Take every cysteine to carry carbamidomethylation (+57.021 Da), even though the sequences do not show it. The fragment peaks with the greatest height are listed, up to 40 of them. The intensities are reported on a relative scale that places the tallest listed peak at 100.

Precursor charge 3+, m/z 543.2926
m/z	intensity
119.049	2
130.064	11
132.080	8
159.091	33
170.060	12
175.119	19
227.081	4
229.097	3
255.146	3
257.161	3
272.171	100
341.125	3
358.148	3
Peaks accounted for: y1+ +R 175.119, y2+ +P 272.171, b3+ +WGN 358.148, y2-NH3+ 255.146, b3-NH3+ 341.125, immonium W 159.091
ID: WGNIVDVVVMKDPR, 60%

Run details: The sample derives from Drosophila melanogaster. Sample details: strain: ovarian somatic cells (OSC); material: nuclear extract; medium: Shields and Sang M3 insect medium with fly extract and FBS; extract: anti-L(3)mbt immunoprecipitate. Cleaved with trypsin. Fragmentation by HCD; spectra measured on Q Exactive Plus.